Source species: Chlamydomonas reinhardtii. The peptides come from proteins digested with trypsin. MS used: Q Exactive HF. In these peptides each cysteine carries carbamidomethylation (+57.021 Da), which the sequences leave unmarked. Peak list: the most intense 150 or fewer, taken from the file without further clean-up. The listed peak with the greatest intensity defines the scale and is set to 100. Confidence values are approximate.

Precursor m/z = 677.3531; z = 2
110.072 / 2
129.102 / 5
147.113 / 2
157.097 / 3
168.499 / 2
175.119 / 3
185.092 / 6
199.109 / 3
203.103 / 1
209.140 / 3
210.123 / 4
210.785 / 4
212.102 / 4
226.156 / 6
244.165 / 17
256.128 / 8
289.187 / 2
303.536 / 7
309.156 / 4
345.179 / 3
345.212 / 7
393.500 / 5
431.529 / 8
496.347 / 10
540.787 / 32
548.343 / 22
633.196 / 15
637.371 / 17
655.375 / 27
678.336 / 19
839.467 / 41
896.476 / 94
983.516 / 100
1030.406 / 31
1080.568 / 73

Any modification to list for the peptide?
None to report.

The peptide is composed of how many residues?
It contains 15 residues.

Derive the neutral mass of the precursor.
Mass (neutral) 1352.692 Da, computed as (m/z − 1.00728) × 2.

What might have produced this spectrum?
1. ATTPSGPSPAAATPK (prob. 99%)

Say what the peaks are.
129.102 y1-H2O, 147.113 y1, 157.097 int PS-CO, 185.092 int PS, 199.109 int TP, 203.103 int TT, 226.156 y2-H2O, 244.165 y2, 256.128 b3-H2O, 345.212 y3, 540.787 y12 2+, 637.371 y7-H2O, 655.375 y7, 839.467 y9, 896.476 y10, 983.516 y11, 1080.568 y12

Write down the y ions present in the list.
y1, y2, y3, y7, y9, y10, y11 and y12.

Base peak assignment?
The annotation at m/z 983.516 is y11, which stands for the last 11 residues (SGPSPAAATPK), charge 1+.

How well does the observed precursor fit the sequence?
Referenced to the computed m/z of 677.3541, the error is -1.4 ppm.